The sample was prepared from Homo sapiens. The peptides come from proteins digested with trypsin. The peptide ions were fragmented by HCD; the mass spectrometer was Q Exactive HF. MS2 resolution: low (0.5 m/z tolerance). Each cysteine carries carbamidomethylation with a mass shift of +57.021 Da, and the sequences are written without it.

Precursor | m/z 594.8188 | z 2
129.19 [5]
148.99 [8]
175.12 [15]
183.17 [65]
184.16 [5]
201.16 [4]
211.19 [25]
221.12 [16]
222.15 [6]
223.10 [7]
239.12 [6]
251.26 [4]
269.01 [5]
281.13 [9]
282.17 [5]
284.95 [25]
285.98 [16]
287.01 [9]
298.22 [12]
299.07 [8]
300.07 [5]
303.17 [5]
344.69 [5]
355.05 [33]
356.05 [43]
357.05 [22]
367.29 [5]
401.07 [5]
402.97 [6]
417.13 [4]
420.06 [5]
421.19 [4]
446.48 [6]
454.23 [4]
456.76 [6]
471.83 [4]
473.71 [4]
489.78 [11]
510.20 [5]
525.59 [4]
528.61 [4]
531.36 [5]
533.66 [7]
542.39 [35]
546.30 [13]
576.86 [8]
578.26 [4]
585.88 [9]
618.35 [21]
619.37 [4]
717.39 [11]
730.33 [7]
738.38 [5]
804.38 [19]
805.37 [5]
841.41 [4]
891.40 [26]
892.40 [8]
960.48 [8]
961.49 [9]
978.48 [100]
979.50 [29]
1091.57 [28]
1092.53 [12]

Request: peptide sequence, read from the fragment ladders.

The precursor ion (m/z 594.8188, charge 2+) has a neutral mass of 1187.623 Da.

y series, read from the C-terminus, beginning at water plus a proton (19.018):
y1 175.12: +156.10 = R
y2 303.17: +128.05 = K/Q
y3 417.13: +113.96 = N
y4 531.36: +114.23 = N
y5 618.35: +86.99 = S
y6 717.39: +99.04 = V
y7 804.38: +86.99 = S
y8 891.40: +87.02 = S
y9 978.48: +87.08 = S
y10 1091.57: +113.09 = L/I
The last y ion falls 97.06 short of MH+, which corresponds to P

b ions read from the N-terminal end; the starting point is a proton (1.007):
b2 211.19: +210.18 = a gap that fits L/I + P (order open)
b3 298.22: +87.03 = S

The peptide assignment is PLSSSVSNNKR, for which the calculated mass is 1187.626 Da. Telling L from I or K from Q takes more than these masses.

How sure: very strong, 99%
Peak annotations:
| m/z | ion |
|---|---|
| 175.12 | y1 |
| 183.17 | a2 |
| 211.19 | b2 |
| 281.13 | b3-NH3 |
| 298.22 | b3 |
| 303.17 | y2 |
| 367.29 | b4-H2O |
| 417.13 | y3 |
| 454.23 | b5-H2O |
| 489.78 | y9²⁺ |
| 531.36 | y4 |
| 546.30 | y10²⁺ |
| 585.88 | prec-H2O²⁺ |
| 618.35 | y5 |
| 619.37 | y5 iso1 |
| 717.39 | y6 |
| 804.38 | y7 |
| 805.37 | y7 iso1 |
| 891.40 | y8 |
| 892.40 | y8 iso1 |
| 960.48 | y9-H2O |
| 961.49 | y9-NH3 |
| 978.48 | y9 |
| 979.50 | y9 iso1 |
| 1091.57 | y10 |
| 1092.53 | y10 iso1 |